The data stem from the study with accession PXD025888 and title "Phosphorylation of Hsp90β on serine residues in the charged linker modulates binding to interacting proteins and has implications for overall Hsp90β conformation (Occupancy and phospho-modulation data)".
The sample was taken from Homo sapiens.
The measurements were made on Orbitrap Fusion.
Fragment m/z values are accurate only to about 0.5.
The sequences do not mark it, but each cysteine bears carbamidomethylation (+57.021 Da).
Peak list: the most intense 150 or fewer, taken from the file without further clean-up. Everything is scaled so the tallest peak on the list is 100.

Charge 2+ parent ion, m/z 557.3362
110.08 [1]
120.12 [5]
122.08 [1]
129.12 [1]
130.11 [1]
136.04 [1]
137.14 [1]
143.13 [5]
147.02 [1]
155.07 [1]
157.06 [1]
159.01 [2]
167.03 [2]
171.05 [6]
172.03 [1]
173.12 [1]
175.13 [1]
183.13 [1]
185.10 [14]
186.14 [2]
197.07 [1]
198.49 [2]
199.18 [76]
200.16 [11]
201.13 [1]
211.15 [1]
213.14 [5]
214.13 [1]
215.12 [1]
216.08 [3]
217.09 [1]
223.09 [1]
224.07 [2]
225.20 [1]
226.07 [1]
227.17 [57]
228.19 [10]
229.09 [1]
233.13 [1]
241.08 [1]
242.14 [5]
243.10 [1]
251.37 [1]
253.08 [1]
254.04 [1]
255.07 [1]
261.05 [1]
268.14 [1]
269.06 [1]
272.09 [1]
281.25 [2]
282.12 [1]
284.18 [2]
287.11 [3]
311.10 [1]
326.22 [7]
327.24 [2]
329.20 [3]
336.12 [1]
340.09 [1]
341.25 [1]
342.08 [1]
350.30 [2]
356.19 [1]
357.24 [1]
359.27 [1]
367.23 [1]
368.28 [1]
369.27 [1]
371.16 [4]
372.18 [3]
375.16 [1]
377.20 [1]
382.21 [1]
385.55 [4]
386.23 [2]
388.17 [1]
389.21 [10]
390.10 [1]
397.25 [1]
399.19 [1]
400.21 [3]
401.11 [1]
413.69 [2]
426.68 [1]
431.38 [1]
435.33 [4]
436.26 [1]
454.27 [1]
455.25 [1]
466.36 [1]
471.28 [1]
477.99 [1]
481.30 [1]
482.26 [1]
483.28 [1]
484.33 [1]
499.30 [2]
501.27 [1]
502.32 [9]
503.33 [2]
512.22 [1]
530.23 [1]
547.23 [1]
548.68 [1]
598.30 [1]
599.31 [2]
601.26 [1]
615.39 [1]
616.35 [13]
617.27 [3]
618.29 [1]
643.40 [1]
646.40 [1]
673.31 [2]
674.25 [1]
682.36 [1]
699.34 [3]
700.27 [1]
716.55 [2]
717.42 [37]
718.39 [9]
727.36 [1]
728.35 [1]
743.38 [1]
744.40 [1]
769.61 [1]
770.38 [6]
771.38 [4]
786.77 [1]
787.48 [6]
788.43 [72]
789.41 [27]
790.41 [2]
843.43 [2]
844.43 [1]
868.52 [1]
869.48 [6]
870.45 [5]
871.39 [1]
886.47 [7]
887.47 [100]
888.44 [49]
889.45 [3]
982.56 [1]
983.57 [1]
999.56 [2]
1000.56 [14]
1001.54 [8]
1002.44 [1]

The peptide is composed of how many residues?
Residues: 10.

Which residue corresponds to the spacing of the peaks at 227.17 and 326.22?
A gap of 99.05 fits valine (V), residue mass 99.07.

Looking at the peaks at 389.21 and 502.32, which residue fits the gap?
The gap is 113.11, which matches leucine or isoleucine (L/I), residue mass 113.08.

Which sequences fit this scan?
ILVATNLFGR[Label:13C(6)15N(4)]
P(correct): 0.99
Other possibilities: n/a

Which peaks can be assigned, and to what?
immonium F (120.12) | y(1) (185.10) | a(2) (199.18) | b(2) (227.17) | y(2) (242.14) | b(3) (326.22) | y(3)-H2O (371.16) | y(3) (389.21) | y(3) isotope (390.10) | y(4) (502.32) | y(4) isotope (503.33) | y(5)-NH3 (599.31) | y(5) (616.35) | y(5) isotope (617.27) | y(6)-H2O (699.34) | y(6)-H2O isotope (700.27) | y(6) (717.42) | y(6) isotope (718.39) | y(7)-H2O (770.38) | y(7) (788.43) | y(7) isotope (789.41) | y(8)-H2O (869.48) | y(8) (887.47) | y(8) isotope (888.44) | y(9) (1000.56) | y(9) isotope (1001.54)